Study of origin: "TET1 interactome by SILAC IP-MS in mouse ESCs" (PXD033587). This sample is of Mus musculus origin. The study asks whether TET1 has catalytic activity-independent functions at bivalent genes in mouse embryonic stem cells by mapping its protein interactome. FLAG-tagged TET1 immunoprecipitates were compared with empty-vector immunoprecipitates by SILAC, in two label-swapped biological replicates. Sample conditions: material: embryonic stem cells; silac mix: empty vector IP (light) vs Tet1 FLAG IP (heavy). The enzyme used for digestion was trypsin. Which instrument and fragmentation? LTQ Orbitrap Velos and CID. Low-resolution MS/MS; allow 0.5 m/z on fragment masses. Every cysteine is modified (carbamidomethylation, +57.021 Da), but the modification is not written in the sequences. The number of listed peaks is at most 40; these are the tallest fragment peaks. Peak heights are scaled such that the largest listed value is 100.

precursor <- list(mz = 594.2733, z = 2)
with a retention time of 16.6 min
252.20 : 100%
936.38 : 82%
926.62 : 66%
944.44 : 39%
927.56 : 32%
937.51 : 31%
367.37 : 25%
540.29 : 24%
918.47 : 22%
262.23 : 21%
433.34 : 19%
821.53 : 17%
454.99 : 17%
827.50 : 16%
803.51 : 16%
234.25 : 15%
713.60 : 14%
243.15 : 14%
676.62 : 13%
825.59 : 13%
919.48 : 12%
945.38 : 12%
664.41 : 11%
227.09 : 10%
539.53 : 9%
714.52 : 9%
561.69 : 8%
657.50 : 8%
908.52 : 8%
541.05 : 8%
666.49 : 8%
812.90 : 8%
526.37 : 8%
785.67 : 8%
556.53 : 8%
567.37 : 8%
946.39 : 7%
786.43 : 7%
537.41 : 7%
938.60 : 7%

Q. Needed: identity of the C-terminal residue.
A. Lysine, i.e. K.

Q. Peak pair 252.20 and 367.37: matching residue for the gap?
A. A gap of 115.17 fits aspartate (D), residue mass 115.03.

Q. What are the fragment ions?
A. {"252.20": "y2", "367.37": "y3", "537.41": "y5", "825.59": "y7", "926.62": "y8", "262.23": "b2", "821.53": "b7", "936.38": "b8", "454.99": "y8-H2O^2", "803.51": "b7-H2O", "918.47": "b8-H2O", "234.25": "a2", "908.52": "a8 or y8-H2O", "927.56": "y8 13C", "937.51": "b8 13C"}

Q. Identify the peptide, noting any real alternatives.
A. TCTCQGIDPK[Label:13C(6)15N(2)] 0.99